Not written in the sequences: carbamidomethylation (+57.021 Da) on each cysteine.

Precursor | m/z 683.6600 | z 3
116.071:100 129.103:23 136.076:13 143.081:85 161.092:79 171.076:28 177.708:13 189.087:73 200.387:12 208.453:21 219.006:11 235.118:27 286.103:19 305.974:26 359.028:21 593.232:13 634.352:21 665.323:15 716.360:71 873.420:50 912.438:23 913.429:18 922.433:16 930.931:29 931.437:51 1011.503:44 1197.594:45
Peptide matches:
- STDGQEPHSVVYDTSNGKK 0.90
Modified residues: none; Explained intensity: 65%; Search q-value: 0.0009
Ions assigned:
161.09: a2+
189.09: b2+
716.36: y13++
931.44: y17++ 13C
873.42: y16++
1197.59: y11+
1011.50: y9+
930.93: y17++
171.08: b2-H2O+
235.12: int. PH
129.10: y1-H2O+
912.44: y8+
634.35: y6+
286.10: b3-H2O+
922.43: y17-NH3++
136.08: imm. Y

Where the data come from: Source species: Homo sapiens. Digestion of the proteins employed trypsin. These spectra were measured on Q Exactive HF.